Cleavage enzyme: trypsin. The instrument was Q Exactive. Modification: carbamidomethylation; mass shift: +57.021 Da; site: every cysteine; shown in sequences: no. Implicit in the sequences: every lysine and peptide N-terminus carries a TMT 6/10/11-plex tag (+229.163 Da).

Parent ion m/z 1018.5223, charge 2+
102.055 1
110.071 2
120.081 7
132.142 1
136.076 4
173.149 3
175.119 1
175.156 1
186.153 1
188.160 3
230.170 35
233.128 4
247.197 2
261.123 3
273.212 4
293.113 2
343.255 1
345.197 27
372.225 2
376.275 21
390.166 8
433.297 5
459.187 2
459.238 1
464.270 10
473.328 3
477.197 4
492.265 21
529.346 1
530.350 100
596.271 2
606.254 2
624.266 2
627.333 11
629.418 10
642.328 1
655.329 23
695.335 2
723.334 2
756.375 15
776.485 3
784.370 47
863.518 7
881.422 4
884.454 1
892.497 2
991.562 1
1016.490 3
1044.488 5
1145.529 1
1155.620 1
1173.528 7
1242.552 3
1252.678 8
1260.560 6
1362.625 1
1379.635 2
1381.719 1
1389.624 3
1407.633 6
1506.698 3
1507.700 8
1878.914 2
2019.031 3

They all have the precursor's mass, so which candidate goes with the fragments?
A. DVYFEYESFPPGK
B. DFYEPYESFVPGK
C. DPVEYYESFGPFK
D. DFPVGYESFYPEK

The answer is B. Matches among the b and y ions: 5 for A, 19 for B, 2 for C and 3 for D.

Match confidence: 0.99
Fragment matches:
102.06,imm(E)
120.08,imm(F)
136.08,imm(Y)
230.17,intact tag
233.13,PY-CO internal
261.12,PY internal
293.11,YE internal
345.20,b1
376.28,y1
390.17,YEP internal
433.30,y2
464.27,a2
477.20,PYES internal
492.27,b2
530.35,y3
624.27,PYESF internal
627.33,a3
629.42,y4
655.33,b3
723.33,PYESFV internal
756.38,a4
776.49,y5
784.37,b4
863.52,y6
881.42,b5
1016.49,a6
1044.49,b6
1145.53,a7
1155.62,y8
1173.53,b7
1242.55,b8-H2O
1252.68,y9
1260.56,b8
1379.64,a9
1381.72,y10
1389.62,b9-H2O
1407.63,b9
1506.70,b10